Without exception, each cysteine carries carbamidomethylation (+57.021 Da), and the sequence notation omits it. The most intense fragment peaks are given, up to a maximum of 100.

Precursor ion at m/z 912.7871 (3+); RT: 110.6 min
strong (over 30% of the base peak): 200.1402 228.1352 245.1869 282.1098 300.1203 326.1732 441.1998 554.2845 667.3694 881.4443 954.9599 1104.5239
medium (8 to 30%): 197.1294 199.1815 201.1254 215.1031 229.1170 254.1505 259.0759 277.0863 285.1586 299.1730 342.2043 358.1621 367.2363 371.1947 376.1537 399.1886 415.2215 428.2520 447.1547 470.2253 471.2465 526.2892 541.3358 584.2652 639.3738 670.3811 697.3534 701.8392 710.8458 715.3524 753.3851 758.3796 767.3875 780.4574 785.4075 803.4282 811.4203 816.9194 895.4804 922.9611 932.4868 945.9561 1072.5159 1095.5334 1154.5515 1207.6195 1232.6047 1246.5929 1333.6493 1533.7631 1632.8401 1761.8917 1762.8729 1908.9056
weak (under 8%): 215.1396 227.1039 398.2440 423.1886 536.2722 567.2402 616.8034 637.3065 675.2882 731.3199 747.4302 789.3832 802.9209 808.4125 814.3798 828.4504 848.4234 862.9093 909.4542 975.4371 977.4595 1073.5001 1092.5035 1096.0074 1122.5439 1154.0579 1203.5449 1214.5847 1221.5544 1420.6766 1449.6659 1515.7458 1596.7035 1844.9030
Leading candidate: ALKDIEDFYHTSIVEM[+15.9949]PSDVANLI - 98%
Modified residues: oxidation on M16
Formula: C122H190N28O41S
Mass error: +1.1 ppm
Explained intensity: 48%
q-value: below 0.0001
Source protein: Eukaryotic initiation factor 4A (692781, Q1HPW2)
Position in protein: 397-420
Precursor neutral mass: 2735.339 Da
Ions assigned:
  300.1203 int PSD
  954.9599 b16++
  881.4443 b15++
  245.1869 y2
  282.1098 int PSD-H2O
  1104.5239 y10
  816.9194 b14++
  428.2520 b4
  767.3875 b13++
  399.1886 int PSDV
  1095.5334 b9
  758.3796 b13-H2O++
  701.8392 b12-H2O++
  710.8458 b12++
  470.2253 int PSDVA
  1632.8401 b14
  1533.7631 b13
  358.1621 int DIE
  785.4075 b7
  342.2043 y3-NH3
  1761.8917 b15
  541.3358 b5
  376.1537 int VEM[+15.9949]
  299.1730 int ANL
  945.9561 b16-H2O++
  1908.9056 b16
  447.1547 int M[+15.9949]PSD
  1232.6047 b10
  1154.5515 b20++ isotope
  1333.6493 b11
  670.3811 b6
  932.4868 b8
  811.4203 y8-NH3
  1246.5929 b22++
  285.1586 int VAN
  828.4504 y8
  1096.0074 b19-NH3++
  1420.6766 b12
  1515.7458 b13-H2O
  616.8034 b10++
  398.2440 int VANL
  1154.0579 b20++
  1214.5847 b10-H2O
  808.4125 b14-NH3++

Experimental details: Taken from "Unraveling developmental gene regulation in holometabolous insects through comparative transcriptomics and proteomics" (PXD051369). The specimen is from Bombyx mori. Sample details: material: whole animal; time: pupa, day 3 post-pupation; stage: pupa. Protease for the digest: trypsin. The peptide ions were fragmented by HCD; the mass spectrometer was Orbitrap Exploris 480.